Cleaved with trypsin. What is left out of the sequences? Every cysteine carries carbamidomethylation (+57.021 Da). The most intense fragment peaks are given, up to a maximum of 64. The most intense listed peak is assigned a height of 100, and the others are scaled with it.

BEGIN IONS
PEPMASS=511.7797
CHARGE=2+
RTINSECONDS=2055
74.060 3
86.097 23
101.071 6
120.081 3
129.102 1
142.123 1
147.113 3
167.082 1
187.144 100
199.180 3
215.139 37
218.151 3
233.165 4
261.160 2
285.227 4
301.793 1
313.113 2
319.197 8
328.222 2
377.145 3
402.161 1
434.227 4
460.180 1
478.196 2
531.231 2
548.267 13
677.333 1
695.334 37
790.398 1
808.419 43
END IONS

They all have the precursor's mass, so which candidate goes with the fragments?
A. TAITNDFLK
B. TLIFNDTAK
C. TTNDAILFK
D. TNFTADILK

B = TLIFNDTAK. Per candidate, the matched b and y ions number 1 for A, 9 for B, 1 for C and 1 for D.

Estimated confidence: 99%
Assigned peaks: 74.060 (a1), 86.097 (imm. L/I), 120.081 (imm. F), 129.102 (y1-H2O), 147.113 (y1), 187.144 (a2), 215.139 (b2), 218.151 (y2), 233.165 (internal IF-CO), 261.160 (internal IF), 319.197 (y3), 328.222 (b3), 377.145 (internal FND), 402.161 (internal NDTA), 434.227 (y4), 478.196 (internal FNDT), 548.267 (y5), 695.334 (y6), 808.419 (y7)